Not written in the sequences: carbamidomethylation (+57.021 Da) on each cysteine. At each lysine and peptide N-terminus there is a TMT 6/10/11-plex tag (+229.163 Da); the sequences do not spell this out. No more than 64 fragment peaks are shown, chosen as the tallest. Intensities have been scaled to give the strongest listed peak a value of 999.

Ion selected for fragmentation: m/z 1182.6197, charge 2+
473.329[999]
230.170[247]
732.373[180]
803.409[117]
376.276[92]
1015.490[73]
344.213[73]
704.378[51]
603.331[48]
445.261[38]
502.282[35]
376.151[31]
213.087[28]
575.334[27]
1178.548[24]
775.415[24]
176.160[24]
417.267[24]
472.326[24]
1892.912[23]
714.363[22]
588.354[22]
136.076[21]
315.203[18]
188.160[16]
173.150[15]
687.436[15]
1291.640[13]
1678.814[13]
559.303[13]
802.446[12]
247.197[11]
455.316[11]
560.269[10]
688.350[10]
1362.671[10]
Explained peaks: 376.276 = y1+ +K, 473.329 = y2+ +P, 588.354 = y3+ +D, 802.446 = y5+ +DV, 344.213 = b1+ +N, 445.261 = b2+ +T, 502.282 = b3+ +G, 603.331 = b4+ +T, 732.373 = b5+ +E, 803.409 = b6+ +A, 1015.490 = b8+ +PD, 1178.548 = b9+ +Y, 1291.640 = b10+ +L, 1362.671 = b11+ +A, 455.316 = y2-H2O+, 714.363 = b5-H2O+, 417.267 = a2+, 575.334 = a4+, 704.378 = a5+, 775.415 = a6+, 213.087 = PD internal, 376.151 = PDY internal, 560.269 = PDYLA internal, 136.076 = immonium Y, 230.170 = whole tag
Best match: NTGTEAPDYLATVDVDPK - 0.99
Formula: C98[13C]8H168N22[15N]2O36
Mass error: -0.6 ppm
Bond coverage: 14 of 17
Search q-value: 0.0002
Protein: Methanethiol oxidase (SELENBP1, Q13228)
Measured neutral mass: 2363.225 Da

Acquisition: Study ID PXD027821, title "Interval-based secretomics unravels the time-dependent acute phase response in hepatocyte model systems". The biological material was derived from Homo sapiens. The sample was digested using trypsin. Instrument of acquisition: Q Exactive.